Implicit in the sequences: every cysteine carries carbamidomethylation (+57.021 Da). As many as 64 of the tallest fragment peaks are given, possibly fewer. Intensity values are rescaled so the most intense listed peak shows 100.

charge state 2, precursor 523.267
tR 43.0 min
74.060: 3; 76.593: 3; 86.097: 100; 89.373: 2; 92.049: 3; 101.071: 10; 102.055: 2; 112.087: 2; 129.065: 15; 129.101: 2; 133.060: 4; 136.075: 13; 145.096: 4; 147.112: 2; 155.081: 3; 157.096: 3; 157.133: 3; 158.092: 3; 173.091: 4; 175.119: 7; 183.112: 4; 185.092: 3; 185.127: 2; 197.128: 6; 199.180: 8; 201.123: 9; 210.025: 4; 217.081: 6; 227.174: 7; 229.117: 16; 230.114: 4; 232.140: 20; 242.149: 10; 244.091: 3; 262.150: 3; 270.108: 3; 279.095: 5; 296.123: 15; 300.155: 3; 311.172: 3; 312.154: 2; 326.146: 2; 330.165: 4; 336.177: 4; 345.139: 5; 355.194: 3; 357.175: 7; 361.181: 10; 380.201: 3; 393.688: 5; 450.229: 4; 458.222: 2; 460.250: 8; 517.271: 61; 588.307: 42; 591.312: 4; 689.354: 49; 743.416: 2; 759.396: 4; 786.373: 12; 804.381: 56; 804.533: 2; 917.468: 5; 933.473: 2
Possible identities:
- GALDTAGVEGR, 99%
Modifications: none
Elemental formula: C42H72N14O17
Observed mass: 1044.519 Da
Annotation: Imm-T at 74.06 | Imm-L/I at 86.10 | a2 at 101.07 | Imm-E at 102.06 | Imm-R-NH3 at 112.09 | b2 at 129.07 | int(GV-CO) at 129.10 | int(TA-CO) at 145.10 | int(TA-H2O) at 155.08 | int(GV) at 157.10 | int(AL-CO) at 157.13 | y1-NH3 at 158.09 | int(TA) at 173.09 | y1 at 175.12 | int(AL) at 185.13 | int(LD-CO) at 201.12 | int(DT) at 217.08 | int(LD) at 229.12 | int(TAG) at 230.11 | y2 at 232.14 | b3 at 242.15 | int(ALD) at 300.16 | int(LDT-H2O) at 312.15 | int(LDT) at 330.17 | y7-H2O²⁺ at 336.18 | int(DTAG) at 345.14 | b4 at 357.18 | y3 at 361.18 | y8-H2O²⁺ at 393.69 | y9-H2O²⁺ at 450.23 | b5 at 458.22 | y4 at 460.25 | y5 at 517.27 | y6 at 588.31 | y7 at 689.35 | y8-H2O at 786.37 | y8 at 804.38 | y9 at 917.47

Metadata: Metaproteomics of free-living bacterioplankton (0.2–3 µm) during a North Sea spring phytoplankton bloom, sampled at 7 am and 9 pm on three consecutive days to resolve semi-diurnal changes, plus single morning samples six days before and four days after to capture longer-term changes. Each filter was analysed in replicate by gel fractionation LC-MS/MS. Recorded for this sample: organism: bacterioplankton community (unclassified bacteria); material: seawater, 0.2-3 µm filter fraction (free-living bacteria); setting: coastal North Sea, 1 m depth, spring phytoplankton bloom; time: sampling day 7; time of day: 9 pm (late); fraction: gel slice 19. enzyme=trypsin. Instrument used: Q Exactive. Fragmentation used: HCD.